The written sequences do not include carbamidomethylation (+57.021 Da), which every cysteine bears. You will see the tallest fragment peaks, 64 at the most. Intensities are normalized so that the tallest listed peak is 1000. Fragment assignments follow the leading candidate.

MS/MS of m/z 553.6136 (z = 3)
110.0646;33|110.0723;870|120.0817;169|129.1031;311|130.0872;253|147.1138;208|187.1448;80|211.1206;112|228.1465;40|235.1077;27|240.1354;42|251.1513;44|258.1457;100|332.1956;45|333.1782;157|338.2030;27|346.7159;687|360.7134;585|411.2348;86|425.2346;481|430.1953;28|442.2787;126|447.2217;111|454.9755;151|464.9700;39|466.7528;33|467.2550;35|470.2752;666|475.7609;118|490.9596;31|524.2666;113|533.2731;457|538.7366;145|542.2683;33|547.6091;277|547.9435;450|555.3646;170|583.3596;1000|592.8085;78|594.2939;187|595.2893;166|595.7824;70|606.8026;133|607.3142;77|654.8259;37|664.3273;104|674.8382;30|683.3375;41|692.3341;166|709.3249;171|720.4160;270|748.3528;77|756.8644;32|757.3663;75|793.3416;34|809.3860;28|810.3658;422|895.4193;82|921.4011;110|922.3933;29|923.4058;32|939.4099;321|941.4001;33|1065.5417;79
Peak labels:
147.11 y1 +K
332.20 y3 +GQ
447.22 y4 +N(deam)
594.29 y5 +F
709.32 y6 +D
810.37 y7 +T
939.41 y8 +E
538.74 y9++ +H
595.29 y10++ +L
228.15 b2 +AR
470.28 b4 +IE
583.36 b5 +L
720.42 b6 +H
360.71 b6++
425.23 b7++ +E
475.76 b8++ +T
1065.54 b9 +D
533.27 b9++
606.80 b10++ +F
664.33 b11++ +N(deam)
756.86 b13++ +GQ
129.10 y1-H2O
130.09 y1-NH3
258.15 y2-NH3
430.20 y4-NH3
793.34 y7-NH3
921.40 y8-H2O
922.39 y8-NH3
211.12 b2-NH3
466.75 b8-H2O++
524.27 b9-H2O++
748.35 b13-NH3++
442.28 a4
555.36 a5
547.61 parent-H2O+++
547.94 parent-NH3+++
251.15 LH internal
110.07 H immonium
120.08 F immonium
467.26 b8-H2O++ isotope
What it could be:
#1 ARIELHETDFN(deam)GQK (moderate, 65%)
#2 ARIELHETDFNGQ(deam)K (very low, 35%)
Protein: Calcipressin-3 (RCAN3, Q9UKA8)
Location: 103-116
Observed mass: 1657.819 Da

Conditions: The sample was prepared from Homo sapiens. The digestion used trypsin. Dissociation method: HCD.